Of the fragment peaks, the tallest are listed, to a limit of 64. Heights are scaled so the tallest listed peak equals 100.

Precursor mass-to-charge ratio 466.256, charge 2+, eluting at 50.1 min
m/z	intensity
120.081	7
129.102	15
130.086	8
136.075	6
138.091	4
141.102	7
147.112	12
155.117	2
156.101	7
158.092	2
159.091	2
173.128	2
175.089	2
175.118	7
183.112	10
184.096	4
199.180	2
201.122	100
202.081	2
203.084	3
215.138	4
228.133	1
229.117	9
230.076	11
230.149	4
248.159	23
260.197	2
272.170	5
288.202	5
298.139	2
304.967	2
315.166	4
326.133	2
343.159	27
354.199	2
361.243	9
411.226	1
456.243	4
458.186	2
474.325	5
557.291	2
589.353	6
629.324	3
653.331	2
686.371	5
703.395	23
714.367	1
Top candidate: DLNDLITK - 99%
Chemical formula: C40H70N10O15; Intensity explained: 76%; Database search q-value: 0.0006; From protein: Ubiquitin carboxyl-terminal hydrolase 26 (Usp26, Q99MX1); Location: 245-252; Observed mass: 930.497 Da; Order taken from the database: D1-L2
Explained peaks: y1-H2O (129.102) | y1-NH3 (130.086) | y1 (147.112) | a2 (201.122) | int ND-CO (202.081) | int IT (215.138) | int LN (228.133) | b2 (229.117) | int ND (230.076) | y2-H2O (230.149) | y2 (248.159) | a3 (315.166) | b3-NH3 (326.133) | b3 (343.159) | y3 (361.243) | int LNDL (456.243) | b4 (458.186) | y4 (474.325) | y5 (589.353) | y6-NH3 (686.371) | y6 (703.395)

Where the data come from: Source species: Mus musculus. Cleavage enzyme: trypsin. Instrument and fragmentation method: Q Exactive HF, HCD.